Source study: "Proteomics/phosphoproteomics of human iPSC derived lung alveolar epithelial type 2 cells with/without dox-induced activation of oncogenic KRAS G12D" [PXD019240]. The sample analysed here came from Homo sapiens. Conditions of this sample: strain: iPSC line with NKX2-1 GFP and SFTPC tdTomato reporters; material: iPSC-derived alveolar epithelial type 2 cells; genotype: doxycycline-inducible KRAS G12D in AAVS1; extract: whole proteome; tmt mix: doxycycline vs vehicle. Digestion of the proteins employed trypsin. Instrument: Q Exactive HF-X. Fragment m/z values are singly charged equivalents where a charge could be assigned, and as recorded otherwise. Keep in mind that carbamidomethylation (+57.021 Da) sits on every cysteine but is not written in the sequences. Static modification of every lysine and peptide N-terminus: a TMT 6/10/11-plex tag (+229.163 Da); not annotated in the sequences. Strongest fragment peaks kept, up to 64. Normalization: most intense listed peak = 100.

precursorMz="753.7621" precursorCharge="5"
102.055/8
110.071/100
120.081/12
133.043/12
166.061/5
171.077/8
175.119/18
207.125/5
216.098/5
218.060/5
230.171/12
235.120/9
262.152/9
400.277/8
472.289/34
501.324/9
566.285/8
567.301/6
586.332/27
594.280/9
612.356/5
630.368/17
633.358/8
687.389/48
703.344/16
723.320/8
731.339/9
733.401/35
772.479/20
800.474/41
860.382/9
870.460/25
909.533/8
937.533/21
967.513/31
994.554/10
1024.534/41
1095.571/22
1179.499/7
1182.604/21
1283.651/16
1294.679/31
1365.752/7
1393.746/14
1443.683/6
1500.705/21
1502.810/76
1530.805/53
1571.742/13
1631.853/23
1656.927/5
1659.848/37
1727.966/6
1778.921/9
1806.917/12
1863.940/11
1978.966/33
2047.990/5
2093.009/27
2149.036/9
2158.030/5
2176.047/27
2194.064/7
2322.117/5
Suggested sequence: GLTEGLHGFH(+15.99)VHEFGDNTAGCTSAGPHFNPLSR
Confidence in the match: 75%
Runners-up: other, 25%
Precursor neutral mass: 3763.774 Da
Fragment ions:
175.12 → y1
262.15 → y2
472.29 → y4
586.33 → y5
733.40 → y6
870.46 → y7
967.51 → y8
1024.53 → y9
1095.57 → y10
1182.60 → y11
1283.65 → y12
1443.68 → y13
1500.71 → y14
1571.74 → y15
400.28 → b2
501.32 → b3
630.37 → b4
687.39 → b5
800.47 → b6
937.53 → b7
994.55 → b8
1294.68 → b10
1393.75 → b11
1530.81 → b12
1659.85 → b13
1806.92 → b14
1863.94 → b15
1978.97 → b16
2093.01 → b17
2194.06 → b18
2322.12 → b20
612.36 → b4-H2O
2176.05 → b18-H2O
772.48 → a6
909.53 → a7
1365.75 → a11
1502.81 → a12
1631.85 → a13
1778.92 → a14
207.13 → int. PH-CO
216.10 → int. NT
218.06 → int. GC
235.12 → int. PH
102.06 → E immonium
110.07 → H immonium
120.08 → F immonium
133.04 → C(cam) immonium
230.17 → tag ion